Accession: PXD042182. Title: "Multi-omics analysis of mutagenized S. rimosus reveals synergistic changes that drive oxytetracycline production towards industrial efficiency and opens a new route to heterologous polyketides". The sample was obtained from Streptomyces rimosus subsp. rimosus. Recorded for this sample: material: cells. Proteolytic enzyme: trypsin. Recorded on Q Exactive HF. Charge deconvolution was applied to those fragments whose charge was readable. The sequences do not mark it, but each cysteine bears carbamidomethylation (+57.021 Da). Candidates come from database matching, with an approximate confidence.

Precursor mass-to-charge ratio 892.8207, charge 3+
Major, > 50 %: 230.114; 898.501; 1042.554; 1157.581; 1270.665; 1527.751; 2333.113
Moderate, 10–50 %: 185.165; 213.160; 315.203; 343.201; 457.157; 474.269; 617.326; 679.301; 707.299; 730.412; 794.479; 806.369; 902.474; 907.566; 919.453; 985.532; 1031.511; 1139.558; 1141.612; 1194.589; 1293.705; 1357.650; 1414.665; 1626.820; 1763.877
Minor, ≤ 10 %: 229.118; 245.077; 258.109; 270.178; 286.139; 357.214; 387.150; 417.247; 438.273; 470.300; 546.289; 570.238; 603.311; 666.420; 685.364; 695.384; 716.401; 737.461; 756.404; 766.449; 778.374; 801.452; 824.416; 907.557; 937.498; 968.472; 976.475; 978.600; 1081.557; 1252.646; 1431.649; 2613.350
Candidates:
  VIIGSPVAGIAADEIIDGSPAIAEIER [near certain]
Modified residues: none | Chemical formula: C118H198N30O40 | Calculated monoisotopic mass: 2675.4382 Da | Precursor error: +0.8 ppm | Cleavages seen: 18 of 26 | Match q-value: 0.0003 | Protein match: assimilatory sulfite reductase (ferredoxin) (sir, A0ABY3YXW1) | Protein's organism: Streptomyces rimosus | Observed mass: 2675.440 Da | Order taken from the database: V1-I2, I3-S5, P6-V7, A12-E14, I25-R27
Marked peaks: 417.247 is y3, 546.289 is y4, 617.326 is y5, 730.412 is y6, 801.452 is y7, 898.501 is y8, 985.532 is y9, 1042.554 is y10, 1157.581 is y11, 1270.665 is y12, 213.160 is b2, 470.300 is b5, 666.420 is b7, 737.461 is b8, 794.479 is b9, 907.557 is b10, 978.600 is b11, 1293.705 is b14, 1252.646 is y12-H2O, 185.165 is a2, 229.118 is internal ID, 245.077 is internal DE, 258.109 is internal AAD, 286.139 is internal IDG, 387.150 is internal AADE, 438.273 is internal PVAGI